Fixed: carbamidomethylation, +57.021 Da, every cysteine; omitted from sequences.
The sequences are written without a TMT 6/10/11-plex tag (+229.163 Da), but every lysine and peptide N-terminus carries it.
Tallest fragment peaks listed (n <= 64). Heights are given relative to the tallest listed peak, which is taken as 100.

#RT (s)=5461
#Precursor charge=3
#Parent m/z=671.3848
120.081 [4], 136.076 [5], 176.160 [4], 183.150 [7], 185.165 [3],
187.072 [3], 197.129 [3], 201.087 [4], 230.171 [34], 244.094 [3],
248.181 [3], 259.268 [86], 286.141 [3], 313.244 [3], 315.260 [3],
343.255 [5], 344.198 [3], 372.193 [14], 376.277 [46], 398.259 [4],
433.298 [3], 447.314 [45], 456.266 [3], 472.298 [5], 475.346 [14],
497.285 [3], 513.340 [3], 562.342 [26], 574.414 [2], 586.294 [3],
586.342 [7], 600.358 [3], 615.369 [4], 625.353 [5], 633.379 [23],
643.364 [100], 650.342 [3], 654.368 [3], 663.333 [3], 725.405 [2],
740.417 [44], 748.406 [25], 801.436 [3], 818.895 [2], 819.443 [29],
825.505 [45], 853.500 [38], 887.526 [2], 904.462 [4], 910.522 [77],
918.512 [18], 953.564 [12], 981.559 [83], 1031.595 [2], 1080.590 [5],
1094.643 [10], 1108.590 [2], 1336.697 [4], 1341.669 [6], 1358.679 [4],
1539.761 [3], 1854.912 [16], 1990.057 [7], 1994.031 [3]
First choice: IEGGGPIGAIVADAN(+0.98)AK (firm)
Formula: C83[13C]8H152N20[15N]2O28
Calculated monoisotopic mass: 2011.1356 Da
Mass error: -1.5 ppm
Matched intensity: 74%
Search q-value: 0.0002
From protein: 33 kDa chaperonin (hslO, P37565)
Species: Bacillus subtilis
Neutral mass: 2011.133 Da
Residues whose order the peaks leave open: none
Peaks accounted for:
187.07: int(EG)
230.17: tag ion
244.09: int(EGG)
286.14: int(VAD)
315.26: a1
343.26: b1
376.28: y1
447.31: y2
472.30: b2
562.34: y3
586.34: b4
615.37: y4-H2O
625.35: b5-H2O
633.38: y4
643.36: b5
740.42: b6
748.41: y5
801.44: y6-H2O
819.44: y6
825.51: a7
853.50: b7
910.52: b8
918.51: y7
953.56: a9
981.56: b9
1031.60: y8
1094.64: b10

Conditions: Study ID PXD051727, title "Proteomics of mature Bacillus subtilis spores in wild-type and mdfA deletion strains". Taxon: Bacillus subtilis PY79. Sample conditions: strain: PY79; material: mature spores; extract: high pH reversed-phase peptide fraction; fraction: 3. Protein cleavage by trypsin. Measured on Orbitrap Fusion.